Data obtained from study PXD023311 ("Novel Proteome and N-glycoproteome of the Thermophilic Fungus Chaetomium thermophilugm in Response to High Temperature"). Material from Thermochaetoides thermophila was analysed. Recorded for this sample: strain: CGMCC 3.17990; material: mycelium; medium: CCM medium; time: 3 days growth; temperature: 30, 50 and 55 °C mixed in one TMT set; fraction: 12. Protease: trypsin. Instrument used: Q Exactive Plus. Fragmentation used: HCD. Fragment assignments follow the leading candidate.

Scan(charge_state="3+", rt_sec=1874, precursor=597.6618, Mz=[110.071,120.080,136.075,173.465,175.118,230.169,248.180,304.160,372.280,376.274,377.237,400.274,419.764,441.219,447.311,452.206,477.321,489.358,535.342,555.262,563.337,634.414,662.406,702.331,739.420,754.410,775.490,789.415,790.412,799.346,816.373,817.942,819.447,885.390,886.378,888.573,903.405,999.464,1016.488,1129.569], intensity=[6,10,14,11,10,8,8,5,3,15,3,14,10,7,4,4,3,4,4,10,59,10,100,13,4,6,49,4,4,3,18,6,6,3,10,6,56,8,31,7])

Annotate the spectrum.
175.118 y1; 304.160 y2; 441.219 y3; 555.262 y4; 702.331 y5; 816.373 y6; 903.405 y7; 452.206 y7^2; 1016.488 y8; 1129.569 y9; 400.274 b2; 563.337 b3; 662.406 b4; 775.490 b5; 888.573 b6; 799.346 y6-NH3; 885.390 y7-H2O; 886.378 y7-NH3; 999.464 y8-NH3; 372.280 a2; 535.342 a3; 634.414 a4; 110.071 imm H; 120.080 imm F; 136.075 imm Y; 230.169 cleaved tag

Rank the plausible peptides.
[+229.1629]-GIYVILSNFNHER, 99%

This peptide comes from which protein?
Acyl-CoA dehydrogenase-like protein (CTHT_0063350, G0SED4, Chaetomium thermophilum), residues 354 to 366.

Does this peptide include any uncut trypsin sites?
None were missed.